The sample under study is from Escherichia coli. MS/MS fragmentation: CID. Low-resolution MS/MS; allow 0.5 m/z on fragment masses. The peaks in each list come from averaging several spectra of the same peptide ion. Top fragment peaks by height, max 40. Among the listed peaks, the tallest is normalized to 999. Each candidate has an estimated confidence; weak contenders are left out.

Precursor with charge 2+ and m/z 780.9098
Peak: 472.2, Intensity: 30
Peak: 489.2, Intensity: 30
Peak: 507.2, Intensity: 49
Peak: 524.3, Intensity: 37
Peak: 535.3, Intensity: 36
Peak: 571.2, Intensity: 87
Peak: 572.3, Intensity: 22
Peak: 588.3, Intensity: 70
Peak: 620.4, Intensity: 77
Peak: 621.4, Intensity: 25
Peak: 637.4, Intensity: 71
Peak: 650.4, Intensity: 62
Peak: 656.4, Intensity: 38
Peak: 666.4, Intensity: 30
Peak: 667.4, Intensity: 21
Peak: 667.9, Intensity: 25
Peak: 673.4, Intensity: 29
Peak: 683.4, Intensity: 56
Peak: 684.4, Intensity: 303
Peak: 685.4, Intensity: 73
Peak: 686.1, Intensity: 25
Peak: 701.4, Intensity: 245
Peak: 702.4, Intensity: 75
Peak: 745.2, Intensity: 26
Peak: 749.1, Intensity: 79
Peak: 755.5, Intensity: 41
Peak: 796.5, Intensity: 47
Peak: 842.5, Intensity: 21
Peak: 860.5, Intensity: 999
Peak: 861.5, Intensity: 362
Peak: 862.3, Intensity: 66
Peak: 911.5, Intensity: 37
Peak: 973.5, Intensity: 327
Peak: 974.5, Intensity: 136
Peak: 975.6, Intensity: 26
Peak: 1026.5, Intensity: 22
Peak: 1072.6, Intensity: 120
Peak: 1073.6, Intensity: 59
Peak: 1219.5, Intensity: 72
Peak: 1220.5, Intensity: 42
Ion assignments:
472.2: b5-NH3
489.2: b5
535.3: y4
571.2: b6-NH3
572.3: b6-NH3 13C
588.3: b6
650.4: y5
673.4: a7
683.4: b7-H2O
684.4: b7-NH3
685.4: b7-NH3 13C
701.4: b7
702.4: b7 13C
842.5: y7-H2O
860.5: y7
861.5: y7 13C
911.5: b9
973.5: y8
974.5: y8 13C
1026.5: b10
1072.6: y9
1073.6: y9 13C
Candidate sequences:
#1 GGNLM(+15.99)VLPLDQM(+15.99)LK: almost certain
Modifications: oxidation on M5 and oxidation on M12
Monoisotopic mass: 1559.8051 Da
Matched intensity: 80%
Bond coverage: 5 of 13
Source protein: Modulator of FtsH protease HflK (hflK, P0ABC7)
Position in protein: 347-360
Species: Escherichia coli